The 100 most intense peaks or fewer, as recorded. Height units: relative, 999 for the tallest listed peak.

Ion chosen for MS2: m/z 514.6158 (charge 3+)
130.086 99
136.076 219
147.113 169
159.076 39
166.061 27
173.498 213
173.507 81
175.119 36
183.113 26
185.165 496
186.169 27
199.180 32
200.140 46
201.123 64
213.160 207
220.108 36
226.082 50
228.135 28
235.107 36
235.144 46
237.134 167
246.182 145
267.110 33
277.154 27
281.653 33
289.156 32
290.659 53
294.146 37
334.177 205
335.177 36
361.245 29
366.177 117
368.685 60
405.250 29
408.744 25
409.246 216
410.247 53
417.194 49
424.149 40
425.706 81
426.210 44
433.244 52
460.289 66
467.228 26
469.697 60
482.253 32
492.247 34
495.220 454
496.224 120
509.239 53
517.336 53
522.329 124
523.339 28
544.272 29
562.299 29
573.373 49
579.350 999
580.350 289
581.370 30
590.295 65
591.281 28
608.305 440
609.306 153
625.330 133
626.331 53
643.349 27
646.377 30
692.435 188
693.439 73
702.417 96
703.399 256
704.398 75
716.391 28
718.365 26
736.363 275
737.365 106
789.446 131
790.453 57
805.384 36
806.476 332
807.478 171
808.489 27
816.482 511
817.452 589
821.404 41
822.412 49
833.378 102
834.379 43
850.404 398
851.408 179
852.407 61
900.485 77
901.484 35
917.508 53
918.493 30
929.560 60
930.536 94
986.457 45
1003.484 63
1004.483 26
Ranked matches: {"VHEELQNLGLYVK": "99%"}
Molecular formula: C70H112N18O21; Precursor mass error: +0.4 ppm; Explained intensity: 61%; Bond coverage: 11 of 12; Observed mass: 1540.826 Da
Peak labels:
y1-NH3 130.09
immonium Y 136.08
y1 147.11
int. NL-CO 200.14
int. NL 228.14
b2 237.13
y2 246.18
int. HE 267.11
int. LY 277.15
int. GLY 334.18
int. GLY M+1 335.18
b3 366.18
b6 2+ 368.69
y3 409.25
y3 M+1 410.25
b7-NH3 2+ 417.19
b7 2+ 425.71
b7 2+ M+1 426.21
int. GLYV 433.24
a4 467.23
b8 2+ 482.25
b4 495.22
b4 M+1 496.22
int. HEEL 509.24
y4 522.33
y5 579.35
y5 M+1 580.35
b5-H2O 590.30
b5 608.31
b5 M+1 609.31
y6 692.44
y6 M+1 693.44
b6 736.36
b6 M+1 737.37
y7-NH3 789.45
y7-NH3 M+1 790.45
y7 806.48
y7 M+1 807.48
a7 822.41
b7-NH3 833.38
b7-NH3 M+1 834.38
b7 850.40
b7 M+1 851.41
b7 M+2 852.41
y8-NH3 917.51
b9-NH3 1003.48
b9-NH3 M+1 1004.48

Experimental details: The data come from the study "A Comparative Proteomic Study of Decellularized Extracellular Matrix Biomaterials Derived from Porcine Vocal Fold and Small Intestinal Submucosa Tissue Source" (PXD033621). Species of origin: Sus scrofa. The sample: material: vocal fold; treatment: native (not decellularized). Peptides were generated by digestion with trypsin. Acquisition instrument: Orbitrap Fusion.